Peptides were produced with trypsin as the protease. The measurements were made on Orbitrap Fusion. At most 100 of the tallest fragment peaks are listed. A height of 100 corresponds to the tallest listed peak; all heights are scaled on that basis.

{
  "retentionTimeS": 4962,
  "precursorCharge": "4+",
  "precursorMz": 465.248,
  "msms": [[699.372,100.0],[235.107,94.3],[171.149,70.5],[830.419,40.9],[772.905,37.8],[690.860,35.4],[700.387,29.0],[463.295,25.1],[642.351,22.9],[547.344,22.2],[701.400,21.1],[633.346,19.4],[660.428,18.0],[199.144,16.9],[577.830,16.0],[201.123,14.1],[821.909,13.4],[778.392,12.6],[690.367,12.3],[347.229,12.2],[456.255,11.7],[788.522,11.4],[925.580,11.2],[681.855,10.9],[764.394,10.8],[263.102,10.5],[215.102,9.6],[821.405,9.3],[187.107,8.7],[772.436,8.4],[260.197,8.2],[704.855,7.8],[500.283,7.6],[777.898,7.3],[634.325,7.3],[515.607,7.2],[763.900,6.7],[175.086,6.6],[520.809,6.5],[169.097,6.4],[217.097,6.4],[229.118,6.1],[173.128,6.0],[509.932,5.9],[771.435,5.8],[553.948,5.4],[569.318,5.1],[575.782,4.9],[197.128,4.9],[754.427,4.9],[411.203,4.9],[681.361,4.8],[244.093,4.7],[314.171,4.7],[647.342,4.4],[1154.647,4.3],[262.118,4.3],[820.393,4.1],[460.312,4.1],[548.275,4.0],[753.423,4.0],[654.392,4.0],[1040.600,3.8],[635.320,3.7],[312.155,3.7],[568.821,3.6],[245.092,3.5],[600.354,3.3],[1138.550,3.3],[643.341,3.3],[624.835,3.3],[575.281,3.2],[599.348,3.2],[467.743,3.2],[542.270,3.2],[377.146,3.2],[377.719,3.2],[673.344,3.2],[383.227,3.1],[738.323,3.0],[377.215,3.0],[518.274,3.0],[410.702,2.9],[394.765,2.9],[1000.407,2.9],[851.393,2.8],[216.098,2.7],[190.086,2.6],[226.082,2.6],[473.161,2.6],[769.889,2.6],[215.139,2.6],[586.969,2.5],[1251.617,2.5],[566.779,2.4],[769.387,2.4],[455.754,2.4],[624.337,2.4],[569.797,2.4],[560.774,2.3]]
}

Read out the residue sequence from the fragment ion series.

Taking the precursor at m/z 465.248 with its charge of 4+, we get a neutral mass of 1856.963 Da.

Start at 19.018 (water plus a proton) and follow the y series from the C-terminus:
y2 260.197: +241.179 = tentatively K + L/I, order unknown
y3 347.229: +87.032 = S
y4 460.312: +113.083 = L/I
y5 547.344: +87.032 = S
y6 660.428: +113.084 = L/I
y7 788.522: +128.094 = K
y8 925.580: +137.058 = H
y9 1040.600: +115.020 = D
y10 1154.647: +114.047 = N
From the final y ion to the full peptide (MH+): 703.32 = an unread stretch

b ladder, read from the N-terminal end, beginning with a proton (1.007):
b2 199.144: +198.137 = maybe V + V
b3 314.171: +115.027 = D
b5 575.281: +261.110 = tentatively F + N, order unknown

From b 575.281, y 1154.647 and the neutral mass: 129.05 = E

Result: <198.137>D<261.110>ENDHKLSLS<241.179>, incomplete where a mass is shown. Leu and Ile weigh the same, so both are written L.

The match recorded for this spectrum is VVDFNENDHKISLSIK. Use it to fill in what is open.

Gap 198.137 -> VV (198.137)
Gap 261.110 -> FN (261.111)
Gap 241.179 -> IK (241.179)
The whole peptide comes to 1856.963 Da, against 1856.963 measured.

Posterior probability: 99%
Ions assigned:
171.149	a2
173.128	internal IS-CO
187.107	internal VD-CO
199.144	b2
201.123	internal IS
215.102	internal VD
216.098	internal NE-CO
226.082	internal NE-H2O
235.107	internal DF-CO
244.093	internal NE
260.197	y2
262.118	internal FN
263.102	internal DF
314.171	b3
347.229	y3
377.146	internal DFN
394.765	y7^2
460.312	y4
463.295	y8^2
473.161	internal NEND
515.607	y13^3
520.809	y9^2
547.344	y5
553.948	y14^3
568.821	y10-H2O^2
569.318	y10-NH3^2
575.281	b5
577.830	y10^2
586.969	y15^3
633.346	y11-H2O^2
642.351	y11^2
660.428	y6
690.367	y12-H2O^2
690.860	y12-NH3^2
699.372	y12^2
763.900	y13-H2O^2
764.394	y13-NH3^2
772.905	y13^2
788.522	y7
821.909	y14-NH3^2
830.419	y14^2
925.580	y8
1040.600	y9
1154.647	y10